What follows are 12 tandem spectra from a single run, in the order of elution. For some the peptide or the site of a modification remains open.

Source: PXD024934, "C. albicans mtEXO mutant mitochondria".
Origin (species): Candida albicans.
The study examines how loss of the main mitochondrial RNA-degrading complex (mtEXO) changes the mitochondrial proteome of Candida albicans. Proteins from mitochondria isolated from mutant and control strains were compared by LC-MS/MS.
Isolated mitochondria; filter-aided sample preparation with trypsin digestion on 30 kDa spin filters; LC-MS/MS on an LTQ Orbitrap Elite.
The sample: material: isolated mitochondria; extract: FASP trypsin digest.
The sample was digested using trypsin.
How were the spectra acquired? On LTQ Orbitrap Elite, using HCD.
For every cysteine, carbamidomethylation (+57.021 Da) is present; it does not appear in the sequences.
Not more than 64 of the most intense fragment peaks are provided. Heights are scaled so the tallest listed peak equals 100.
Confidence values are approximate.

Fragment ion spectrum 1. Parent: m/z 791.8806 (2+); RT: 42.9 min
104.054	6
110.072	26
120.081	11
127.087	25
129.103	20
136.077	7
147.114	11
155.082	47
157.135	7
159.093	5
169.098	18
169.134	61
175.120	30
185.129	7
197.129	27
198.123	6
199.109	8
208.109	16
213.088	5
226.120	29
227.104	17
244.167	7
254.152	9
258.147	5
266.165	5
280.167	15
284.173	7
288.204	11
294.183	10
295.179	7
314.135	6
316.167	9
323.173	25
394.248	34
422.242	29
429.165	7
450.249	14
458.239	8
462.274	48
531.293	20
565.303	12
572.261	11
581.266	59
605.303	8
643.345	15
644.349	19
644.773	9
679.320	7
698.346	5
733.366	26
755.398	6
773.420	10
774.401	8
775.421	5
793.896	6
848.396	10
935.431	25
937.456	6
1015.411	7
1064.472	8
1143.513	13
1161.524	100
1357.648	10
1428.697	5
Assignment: GPAPVPESN[Deamidated]GAFSSHK
Probability correct: 99%
Peak assignments:
147.114 y1 +K
284.173 y2 +H
458.239 y4 +SS
605.303 y5 +F
733.366 y7 +GA
848.396 y8 +N[Deamidated]
935.431 y9 +S
1064.472 y10 +E
1161.524 y11 +P
581.266 y11(2+)
1357.648 y13 +PV
679.320 y13(2+)
155.082 b2 +GP
226.120 b3 +A
323.173 b4 +P
422.242 b5 +V
129.103 y1-H2O
266.165 y2-H2O
1143.513 y11-H2O
572.261 y11-H2O(2+)
208.109 b3-H2O
127.087 a2
198.123 a3
295.179 a4
394.248 a5
169.098 int PA
169.134 int PV-CO
197.129 int PV
199.109 int PE-CO
227.104 int PE
294.183 int PVP
314.135 int PES
429.165 int PESN[Deamidated]
462.274 int PAPVP
110.072 imm H
120.081 imm F

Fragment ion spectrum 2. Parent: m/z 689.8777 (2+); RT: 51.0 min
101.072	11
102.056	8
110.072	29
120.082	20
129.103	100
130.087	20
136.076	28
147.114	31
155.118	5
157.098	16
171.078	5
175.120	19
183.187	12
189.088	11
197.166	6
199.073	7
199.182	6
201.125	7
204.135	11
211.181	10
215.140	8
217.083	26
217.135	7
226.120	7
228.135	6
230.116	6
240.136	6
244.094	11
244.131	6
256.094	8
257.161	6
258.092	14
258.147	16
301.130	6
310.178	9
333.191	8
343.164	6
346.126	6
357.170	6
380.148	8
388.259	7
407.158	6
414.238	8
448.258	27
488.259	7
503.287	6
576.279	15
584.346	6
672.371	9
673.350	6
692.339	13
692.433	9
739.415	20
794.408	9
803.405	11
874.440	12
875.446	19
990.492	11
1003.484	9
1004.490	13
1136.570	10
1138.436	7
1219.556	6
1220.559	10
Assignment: KLNEVYQDLQK via the M+1 peak
Probability correct: 99%
Peak assignments:
147.114 y1 +K
388.259 y3 +LQ
503.287 y4 +D
794.408 y6 +YQ
1136.570 y9 +NEV
584.346 b5
990.492 b8 +YQD
129.103 y1-H2O
130.087 y1-NH3
257.161 y2-H2O
258.147 y2-NH3
343.164 int NEV
407.158 int YQD
101.072 imm Q
102.056 imm E
136.076 imm Y

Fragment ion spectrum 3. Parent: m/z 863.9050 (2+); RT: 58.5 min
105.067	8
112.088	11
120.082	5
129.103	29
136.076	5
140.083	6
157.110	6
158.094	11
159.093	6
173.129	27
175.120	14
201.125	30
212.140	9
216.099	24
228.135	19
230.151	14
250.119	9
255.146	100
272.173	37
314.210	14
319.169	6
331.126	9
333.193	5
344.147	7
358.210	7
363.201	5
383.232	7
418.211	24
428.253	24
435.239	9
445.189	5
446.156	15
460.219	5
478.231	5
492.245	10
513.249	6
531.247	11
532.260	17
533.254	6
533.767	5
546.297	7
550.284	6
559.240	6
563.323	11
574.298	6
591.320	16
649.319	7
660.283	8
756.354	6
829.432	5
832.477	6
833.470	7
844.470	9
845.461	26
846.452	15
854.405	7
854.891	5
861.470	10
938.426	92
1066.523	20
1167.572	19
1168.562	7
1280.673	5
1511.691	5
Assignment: SQDDLTKPFSDETSR via the M+1 peak
Probability correct: 99%
Peak assignments:
175.120 y1 +R
363.201 y3 +TS
492.245 y4 +E
938.426 y8
1066.523 y9 +K
533.767 y9(2+)
1167.572 y10 +T
216.099 b2 +SQ
331.126 b3 +D
446.156 b4 +D
559.240 b5 +L
660.283 b6 +T
157.110 y1-H2O
158.094 y1-NH3
531.247 a5
854.405 precursor-H2O(2+)
854.891 precursor-NH3(2+)
344.147 int DDL
112.088 imm R-NH3
120.082 imm F

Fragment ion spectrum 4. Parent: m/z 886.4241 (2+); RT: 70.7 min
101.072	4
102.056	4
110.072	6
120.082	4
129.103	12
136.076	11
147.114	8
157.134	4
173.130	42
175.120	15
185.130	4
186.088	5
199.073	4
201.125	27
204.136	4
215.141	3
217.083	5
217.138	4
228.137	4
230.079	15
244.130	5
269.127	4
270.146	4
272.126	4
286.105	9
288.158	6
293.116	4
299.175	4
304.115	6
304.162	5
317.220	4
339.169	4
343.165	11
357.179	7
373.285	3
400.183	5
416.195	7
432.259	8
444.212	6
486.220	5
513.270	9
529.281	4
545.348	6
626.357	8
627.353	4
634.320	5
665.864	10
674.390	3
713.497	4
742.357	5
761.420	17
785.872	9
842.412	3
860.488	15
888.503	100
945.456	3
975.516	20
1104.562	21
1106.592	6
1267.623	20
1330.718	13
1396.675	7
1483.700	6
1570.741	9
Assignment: SLSSEYEDVSELKER via the M+1 peak
Probability correct: 99%
Peak assignments:
175.120 y1 +R
304.162 y2 +E
432.259 y3 +K
545.348 y4 +L
674.390 y5 +E
761.420 y6 +S
860.488 y7 +V
975.516 y8 +D
1104.562 y9 +E
1267.623 y10 +Y
634.320 y10(2+)
1396.675 y11 +E
1483.700 y12 +S
742.357 y12(2+)
1570.741 y13 +S
785.872 y13(2+)
842.412 y14(2+) +L
201.125 b2 +SL
288.158 b3 +S
270.146 b3-H2O
357.179 b4-H2O
486.220 b5-H2O
173.130 a2
199.073 int SE-H2O
217.083 int SE
286.105 int SSE-H2O
293.116 int EY
304.115 int SSE
102.056 imm E
136.076 imm Y

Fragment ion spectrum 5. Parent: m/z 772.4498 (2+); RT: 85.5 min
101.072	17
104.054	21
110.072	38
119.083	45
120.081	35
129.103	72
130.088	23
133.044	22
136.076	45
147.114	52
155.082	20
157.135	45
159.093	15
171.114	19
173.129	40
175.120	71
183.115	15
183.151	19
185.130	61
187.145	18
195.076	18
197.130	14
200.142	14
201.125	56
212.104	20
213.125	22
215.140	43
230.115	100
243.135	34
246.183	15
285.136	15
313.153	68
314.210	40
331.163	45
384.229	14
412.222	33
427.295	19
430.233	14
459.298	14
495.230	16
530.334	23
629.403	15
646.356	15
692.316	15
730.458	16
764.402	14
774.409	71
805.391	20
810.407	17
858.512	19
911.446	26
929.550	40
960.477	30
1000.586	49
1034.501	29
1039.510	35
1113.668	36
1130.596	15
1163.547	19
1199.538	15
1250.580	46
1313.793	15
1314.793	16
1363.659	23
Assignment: TQTVLAAQTVANVVK via the M+1 peak
Probability correct: 99%
Peak assignments:
147.114 y1 +K
246.183 y2 +V
459.298 y4 +NV
530.334 y5 +A
629.403 y6 +V
730.458 y7 +T
858.512 y8 +Q
929.550 y9 +A
1000.586 y10 +A
1113.668 y11 +L
1313.793 y13 +TV
230.115 b2 +TQ
331.163 b3 +T
430.233 b4 +V
129.103 y1-H2O
130.088 y1-NH3
212.104 b2-H2O
313.153 b3-H2O
412.222 b4-H2O
314.210 int TVL
384.229 int LAAQ
101.072 imm Q
1314.793 y13 13C

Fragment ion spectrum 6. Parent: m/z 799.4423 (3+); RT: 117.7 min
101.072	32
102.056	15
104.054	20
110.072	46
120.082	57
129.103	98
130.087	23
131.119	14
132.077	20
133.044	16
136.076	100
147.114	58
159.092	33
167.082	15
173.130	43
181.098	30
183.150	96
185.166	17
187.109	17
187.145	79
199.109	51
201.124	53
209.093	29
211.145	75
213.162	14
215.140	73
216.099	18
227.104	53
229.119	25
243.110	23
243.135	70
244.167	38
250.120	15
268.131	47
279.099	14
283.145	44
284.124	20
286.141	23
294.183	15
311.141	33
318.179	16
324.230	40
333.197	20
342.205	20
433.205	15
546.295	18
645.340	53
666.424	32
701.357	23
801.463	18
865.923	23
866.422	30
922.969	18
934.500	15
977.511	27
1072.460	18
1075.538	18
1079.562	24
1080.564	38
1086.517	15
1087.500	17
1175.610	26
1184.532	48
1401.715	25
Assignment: DVKPLLISQPEGPSFQIIDGNK via the M+1 peak
Probability correct: 90%
Peak assignments:
147.114 y1 +K
318.179 y3 +GN
433.205 y4 +D
546.295 y5 +I
934.500 y8 +FQI
1175.610 y11 +GPS
1401.715 y13 +PE
701.357 y13(2+)
666.424 b6
129.103 y1-H2O
130.087 y1-NH3
187.109 a2
101.072 imm Q
102.056 imm E
120.082 imm F

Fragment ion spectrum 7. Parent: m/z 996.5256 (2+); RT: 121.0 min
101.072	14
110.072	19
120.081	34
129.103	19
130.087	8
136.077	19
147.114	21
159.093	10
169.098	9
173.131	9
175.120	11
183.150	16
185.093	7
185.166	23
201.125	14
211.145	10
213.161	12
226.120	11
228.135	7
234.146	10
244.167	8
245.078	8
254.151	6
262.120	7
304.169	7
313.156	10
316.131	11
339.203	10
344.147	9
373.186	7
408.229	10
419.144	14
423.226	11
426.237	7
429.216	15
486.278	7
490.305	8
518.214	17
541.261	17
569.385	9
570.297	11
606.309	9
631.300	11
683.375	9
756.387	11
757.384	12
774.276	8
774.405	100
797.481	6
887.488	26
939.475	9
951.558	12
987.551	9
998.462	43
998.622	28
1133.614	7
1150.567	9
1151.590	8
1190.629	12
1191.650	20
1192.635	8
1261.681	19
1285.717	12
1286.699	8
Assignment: VISSDEVAGFVIPAGSLDSK via the M+1 peak
Probability correct: 99%
Peak assignments:
147.114 y1 +K
234.146 y2 +S
606.309 y6
774.405 y8 +PA
887.488 y9 +I
1133.614 y11 +FV
1190.629 y12 +G
1261.681 y13 +A
213.161 b2 +VI
631.300 b6
129.103 y1-H2O
130.087 y1-NH3
756.387 y8-H2O
757.384 y8-NH3
185.166 a2
226.120 int PAG
228.135 int VAG
304.169 int GFV
339.203 int IPAG
344.147 int DEV
419.144 int SSDE
426.237 int PAGSL
541.261 int PAGSLD
120.081 imm F

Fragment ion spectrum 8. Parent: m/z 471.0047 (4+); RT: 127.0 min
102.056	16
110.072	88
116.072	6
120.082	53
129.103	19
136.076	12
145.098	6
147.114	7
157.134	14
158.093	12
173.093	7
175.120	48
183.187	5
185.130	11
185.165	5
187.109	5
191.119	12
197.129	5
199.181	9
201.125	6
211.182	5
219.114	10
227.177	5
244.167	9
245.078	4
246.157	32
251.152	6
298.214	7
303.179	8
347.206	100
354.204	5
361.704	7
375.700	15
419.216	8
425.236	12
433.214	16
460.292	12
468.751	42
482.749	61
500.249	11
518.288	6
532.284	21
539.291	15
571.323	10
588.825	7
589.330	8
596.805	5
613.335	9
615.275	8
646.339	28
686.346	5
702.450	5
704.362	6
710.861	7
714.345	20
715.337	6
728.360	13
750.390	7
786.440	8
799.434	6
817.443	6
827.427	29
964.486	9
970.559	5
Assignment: VDLRDDLHVLDELTAR via the M+1 peak
Probability correct: 99%
Peak assignments:
175.120 y1 +R
246.157 y2 +A
347.206 y3 +T
460.292 y4 +L
589.330 y5 +E
704.362 y6 +D
817.443 y7 +L
714.345 b6
827.427 b7 +L
964.486 b8 +H
482.749 b8(2+)
532.284 b9(2+) +V
588.825 b10(2+) +L
646.339 b11(2+) +D
710.861 b12(2+) +E
158.093 y1-NH3
571.323 y5-H2O
686.346 y6-H2O
799.434 y7-H2O
518.288 y9-H2O(2+)
187.109 a2
145.098 int TA-CO
173.093 int TA
245.078 int DE
251.152 int LH
500.249 int DLRD
102.056 imm E
110.072 imm H

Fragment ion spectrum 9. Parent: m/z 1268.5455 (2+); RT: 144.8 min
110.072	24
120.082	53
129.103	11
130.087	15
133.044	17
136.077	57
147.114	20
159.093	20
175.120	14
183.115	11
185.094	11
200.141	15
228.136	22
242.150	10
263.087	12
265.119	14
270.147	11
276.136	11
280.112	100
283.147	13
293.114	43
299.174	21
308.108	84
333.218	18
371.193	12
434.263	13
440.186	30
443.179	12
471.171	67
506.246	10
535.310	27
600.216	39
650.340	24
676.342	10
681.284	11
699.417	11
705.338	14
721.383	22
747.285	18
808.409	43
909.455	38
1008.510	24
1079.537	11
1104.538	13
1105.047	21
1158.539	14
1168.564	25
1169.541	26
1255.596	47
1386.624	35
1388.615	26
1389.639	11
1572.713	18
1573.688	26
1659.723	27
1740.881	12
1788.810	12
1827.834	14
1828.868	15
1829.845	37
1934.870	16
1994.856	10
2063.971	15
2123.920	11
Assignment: CFYEFQSWMSCVTSADTTSVK via the M+2 peak
Probability correct: 99%
Peak assignments:
147.114 y1 +K
333.218 y3 +SV
434.263 y4 +T
535.310 y5 +T
650.340 y6 +D
721.383 y7 +A
808.409 y8 +S
909.455 y9 +T
1168.564 y11 +CV
1255.596 y12 +S
1386.624 y13 +M
1572.713 y14 +W
1934.870 y17 +FQS
308.108 b2 +CF
471.171 b3 +Y
600.216 b4 +E
747.285 b5 +F
129.103 y1-H2O
130.087 y1-NH3
133.044 a1
280.112 a2
443.179 a3
265.119 int YE-CO
276.136 int FQ
293.114 int YE
440.186 int FYE
120.082 imm F
136.077 imm Y
159.093 imm W

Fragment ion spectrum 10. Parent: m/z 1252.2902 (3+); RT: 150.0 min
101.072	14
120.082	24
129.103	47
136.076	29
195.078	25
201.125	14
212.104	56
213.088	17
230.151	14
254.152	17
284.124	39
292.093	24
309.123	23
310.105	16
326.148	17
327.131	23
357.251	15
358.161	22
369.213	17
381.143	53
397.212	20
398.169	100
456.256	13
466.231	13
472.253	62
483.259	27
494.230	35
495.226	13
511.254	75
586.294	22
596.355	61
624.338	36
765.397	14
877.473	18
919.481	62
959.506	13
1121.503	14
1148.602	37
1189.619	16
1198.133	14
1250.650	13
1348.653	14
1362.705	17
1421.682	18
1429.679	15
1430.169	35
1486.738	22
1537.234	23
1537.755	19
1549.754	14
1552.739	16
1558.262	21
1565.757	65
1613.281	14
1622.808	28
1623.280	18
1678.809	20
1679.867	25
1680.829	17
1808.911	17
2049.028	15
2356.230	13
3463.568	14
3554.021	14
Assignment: NPDALLGTIYDSDIEN[Deamidated]NVEGLFVDTKPVHNPNNK via the M+1 peak
Probability correct: 50%
Other possibilities: NPDALLGTIYDSDIENN[Deamidated]VEGLFVDTKPVHNPNNK via the M+1 peak - 40%
Peak assignments under the best match:
472.253 y4
586.294 y5 +N
919.481 y8 +PVH
1148.602 y10 +TK
1362.705 y12 +VD
1679.867 y15 +GLF
1808.911 y16 +E
1348.653 y24(2+)
1430.169 y25(2+) +Y
1486.738 y26(2+) +I
1537.234 y27(2+) +T
1565.757 y28(2+) +G
1678.809 y30(2+) +LL
212.104 b2 +NP
327.131 b3 +D
398.169 b4 +A
511.254 b5 +L
624.338 b6 +L
129.103 y1-H2O
1421.682 y25-NH3(2+)
1613.281 y29-H2O(2+)
195.078 b2-NH3
309.123 b3-H2O
310.105 b3-NH3
381.143 b4-NH3
494.230 b5-NH3
877.473 b9-H2O
483.259 a5
213.088 int PD
230.151 int TK
284.124 int PDA
326.148 int NPN
358.161 int DIE
397.212 int PDAL
120.082 imm F
136.076 imm Y

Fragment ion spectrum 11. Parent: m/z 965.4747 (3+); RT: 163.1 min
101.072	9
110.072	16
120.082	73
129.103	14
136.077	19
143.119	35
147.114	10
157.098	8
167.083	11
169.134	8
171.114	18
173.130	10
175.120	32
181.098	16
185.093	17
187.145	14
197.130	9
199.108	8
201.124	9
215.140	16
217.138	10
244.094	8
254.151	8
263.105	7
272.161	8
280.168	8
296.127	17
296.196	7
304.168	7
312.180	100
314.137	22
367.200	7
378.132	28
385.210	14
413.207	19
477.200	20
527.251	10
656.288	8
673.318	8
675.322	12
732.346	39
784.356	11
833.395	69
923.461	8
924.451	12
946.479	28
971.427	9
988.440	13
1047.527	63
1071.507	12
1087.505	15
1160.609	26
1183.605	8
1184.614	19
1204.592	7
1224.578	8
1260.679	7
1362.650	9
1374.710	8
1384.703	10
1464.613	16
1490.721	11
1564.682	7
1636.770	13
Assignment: AVPSEVN[Deamidated]EQGFVFDDVITITGTFDHR
Probability correct: 35%
Other possibilities: AVPSEVNEQGFVFDDVITITGTFDHR via the M+1 peak - 20%; AVPSEVNEQ[Deamidated]GFVFDDVITITGTFDHR - 10%; anything else - 35%
Peak assignments under the best match:
175.120 y1 +R
312.180 y2 +H
675.322 y5 +TFD
732.346 y6 +G
833.395 y7 +T
946.479 y8 +I
1047.527 y9 +T
1160.609 y10 +I
1374.710 y12 +DV
1362.650 y24(2+)
171.114 b2 +AV
143.119 a2
157.098 int PS-CO
167.083 int PS-H2O
169.134 int VP-CO
185.093 int PS
187.145 int IT-CO
197.130 int VP
215.140 int IT
254.151 int ITG-H2O
263.105 int FD
272.161 int ITG
296.127 int PSE-H2O
304.168 int GFV
314.137 int PSE
378.132 int FDD
413.207 int VPSE
477.200 int VFDD
101.072 imm Q
110.072 imm H
120.082 imm F

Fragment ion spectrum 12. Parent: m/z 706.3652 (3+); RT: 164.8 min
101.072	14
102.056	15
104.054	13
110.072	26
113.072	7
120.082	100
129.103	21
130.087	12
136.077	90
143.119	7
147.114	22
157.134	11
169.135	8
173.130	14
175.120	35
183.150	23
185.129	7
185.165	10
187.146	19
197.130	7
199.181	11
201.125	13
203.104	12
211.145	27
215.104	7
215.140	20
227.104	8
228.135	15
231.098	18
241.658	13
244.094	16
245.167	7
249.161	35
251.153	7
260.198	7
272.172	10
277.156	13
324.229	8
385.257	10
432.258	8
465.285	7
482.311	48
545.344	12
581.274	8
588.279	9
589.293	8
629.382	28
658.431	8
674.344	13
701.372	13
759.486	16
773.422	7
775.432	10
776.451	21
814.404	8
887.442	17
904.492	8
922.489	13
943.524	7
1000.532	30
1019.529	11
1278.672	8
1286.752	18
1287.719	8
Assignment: TEMEPLLPLIENFEQQGK via the M+1 peak
Probability correct: 35%
Other possibilities: anything else - 65%
Peak assignments:
147.114 y1 +K
589.293 y5
231.098 b2 +TE
814.404 b7
129.103 y1-H2O
130.087 y1-NH3
203.104 a2
101.072 imm Q
102.056 imm E
104.054 imm M
120.082 imm F